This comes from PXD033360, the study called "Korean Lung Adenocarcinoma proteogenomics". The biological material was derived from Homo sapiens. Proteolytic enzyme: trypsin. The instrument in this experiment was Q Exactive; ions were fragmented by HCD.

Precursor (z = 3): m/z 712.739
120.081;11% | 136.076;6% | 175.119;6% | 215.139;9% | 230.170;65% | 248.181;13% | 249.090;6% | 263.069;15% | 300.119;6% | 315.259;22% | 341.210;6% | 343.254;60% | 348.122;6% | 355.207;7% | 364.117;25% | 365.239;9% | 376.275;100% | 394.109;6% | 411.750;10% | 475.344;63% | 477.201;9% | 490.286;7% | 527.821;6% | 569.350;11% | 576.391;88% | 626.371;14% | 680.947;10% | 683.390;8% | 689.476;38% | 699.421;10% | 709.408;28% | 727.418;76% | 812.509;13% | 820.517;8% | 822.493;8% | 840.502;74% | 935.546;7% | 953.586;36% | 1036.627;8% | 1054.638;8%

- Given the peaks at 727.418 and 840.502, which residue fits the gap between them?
  A gap of 113.084 fits leucine or isoleucine (L/I), residue mass 113.084.

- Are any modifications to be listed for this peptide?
  Yes. Present: a TMT 6/10/11-plex tag on the N-terminus, oxidation on M9 and a TMT 6/10/11-plex tag on K15.

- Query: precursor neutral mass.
  It comes to 2135.195 Da, via (m/z − 1.00728) × 3.

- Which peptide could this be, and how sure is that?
  #1 (tmt)-IPEGTILTM(ox)DMLTVK(tmt) (98%)

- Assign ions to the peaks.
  {"y1": 376.275, "y3": 576.391, "b5": 727.418, "b6": 840.502, "whole tag": 230.170, "y2": 475.344, "b1": 343.254, "y4": 689.476, "b7": 953.586, "b5-H2O": 709.408, "internal TM(ox)D": 364.117, "a1": 315.259, "internal M(ox)D": 263.069, "b4": 626.371, "a6": 812.509, "b3": 569.350, "a5": 699.421, "internal TI": 215.139, "internal LTM(ox)D": 477.201, "b6-H2O": 822.493, "b8": 1054.638, "y5": 820.517, "b8-H2O": 1036.627, "y6": 935.546, "internal TM(ox)": 249.090, "internal M(ox)DM": 394.109}

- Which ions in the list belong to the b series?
  b1, b3, b4, b5, b6, b7 and b8.

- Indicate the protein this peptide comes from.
  N-acetylneuraminate-9-phosphate synthase (NANS, Q9NR45), residues 301 to 315.

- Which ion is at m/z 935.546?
  m/z 935.546 is labelled y6, which refers to the last 6 residues (DMLTVK), charge 1+.

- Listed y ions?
  y1, y2, y3, y4, y5 and y6.